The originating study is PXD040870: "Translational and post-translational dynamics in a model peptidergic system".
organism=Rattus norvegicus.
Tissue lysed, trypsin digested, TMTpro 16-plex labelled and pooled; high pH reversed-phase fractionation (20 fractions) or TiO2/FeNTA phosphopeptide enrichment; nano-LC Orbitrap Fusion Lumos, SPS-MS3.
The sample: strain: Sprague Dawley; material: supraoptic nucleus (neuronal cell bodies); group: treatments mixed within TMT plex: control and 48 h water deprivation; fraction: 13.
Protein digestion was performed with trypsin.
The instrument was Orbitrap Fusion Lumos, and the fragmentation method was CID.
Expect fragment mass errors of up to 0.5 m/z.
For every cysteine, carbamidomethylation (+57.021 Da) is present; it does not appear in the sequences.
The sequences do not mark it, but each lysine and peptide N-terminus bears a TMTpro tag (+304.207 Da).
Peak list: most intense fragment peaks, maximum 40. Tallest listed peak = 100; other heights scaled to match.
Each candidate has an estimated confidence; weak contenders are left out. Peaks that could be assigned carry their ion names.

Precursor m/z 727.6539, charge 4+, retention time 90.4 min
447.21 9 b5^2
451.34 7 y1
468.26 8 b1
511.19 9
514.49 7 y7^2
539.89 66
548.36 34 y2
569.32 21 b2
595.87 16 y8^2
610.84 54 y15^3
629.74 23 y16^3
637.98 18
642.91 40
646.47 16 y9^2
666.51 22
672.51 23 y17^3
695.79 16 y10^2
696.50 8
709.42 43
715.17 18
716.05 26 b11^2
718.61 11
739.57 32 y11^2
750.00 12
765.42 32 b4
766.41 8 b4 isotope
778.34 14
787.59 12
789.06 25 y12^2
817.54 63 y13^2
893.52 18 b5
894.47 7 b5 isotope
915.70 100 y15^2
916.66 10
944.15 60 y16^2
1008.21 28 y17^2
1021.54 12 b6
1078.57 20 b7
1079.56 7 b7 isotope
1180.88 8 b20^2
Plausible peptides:
- YTPVQQGPVGVSVTYGGDHIPK (almost certain, 99%)
Calculated mass: 2906.5787 Da; Precursor mass error: +2.7 ppm; Explained intensity: 71%; Protein's organism: Rattus norvegicus; Order taken from the database: P3-V4, P8-V9, G16-I20